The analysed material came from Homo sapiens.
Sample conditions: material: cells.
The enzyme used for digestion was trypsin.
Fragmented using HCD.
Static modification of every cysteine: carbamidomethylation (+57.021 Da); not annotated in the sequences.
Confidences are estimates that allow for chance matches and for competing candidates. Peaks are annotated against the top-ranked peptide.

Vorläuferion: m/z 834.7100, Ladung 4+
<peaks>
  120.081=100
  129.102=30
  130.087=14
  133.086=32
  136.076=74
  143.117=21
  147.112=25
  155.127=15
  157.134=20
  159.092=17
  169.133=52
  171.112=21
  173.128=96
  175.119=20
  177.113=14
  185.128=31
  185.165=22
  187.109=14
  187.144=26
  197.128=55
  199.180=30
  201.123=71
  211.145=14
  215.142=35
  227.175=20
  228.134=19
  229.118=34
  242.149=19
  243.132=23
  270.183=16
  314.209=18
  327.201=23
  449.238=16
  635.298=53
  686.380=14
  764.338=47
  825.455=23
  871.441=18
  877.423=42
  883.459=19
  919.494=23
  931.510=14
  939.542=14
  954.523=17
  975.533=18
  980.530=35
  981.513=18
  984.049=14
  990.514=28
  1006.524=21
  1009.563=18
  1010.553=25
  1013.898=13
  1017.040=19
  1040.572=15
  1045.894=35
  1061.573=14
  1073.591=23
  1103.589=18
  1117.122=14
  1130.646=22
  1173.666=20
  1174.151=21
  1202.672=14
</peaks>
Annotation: y1 at 147.112, y5 at 449.238, y7 at 635.298, y8 at 764.338, y9 at 877.423, y10 at 990.514, y11 at 1103.589, y12 at 1202.672, y17(2+) at 883.459, y19(2+) at 954.523, y26(3+) at 931.510, y27(3+) at 980.530, y29(3+) at 1045.894, b2 at 201.123, b9 at 1073.591, b20(2+) at 1117.122, b21(2+) at 1173.666, y1-H2O at 129.102, y1-NH3 at 130.087, y2-NH3 at 187.109, a2 at 173.128, a3 at 270.183, LA-CO internal at 157.134, PV-CO internal at 169.133, LA internal at 185.128, PV internal at 197.128, LL-CO internal at 199.180, LP internal at 211.145, LL internal at 227.175, QV internal at 228.134, AAIA internal at 327.201, immonium F at 120.081
Best match: SLPVFPFREELLAAIANHQVLIIEGETGSGK
Conf.: fairly confident
Mods: none
Theoretical neutral mass: 3334.7925 Da
Share of listed intensity explained: 59%
Bonds covered: 14 of 30
Precursor neutral mass: 3334.811 Da
Stretches of unproven order: S1-L2, P3-V4, P6-E9, E10-L12, I15-Q19, G25-E26, T27-G30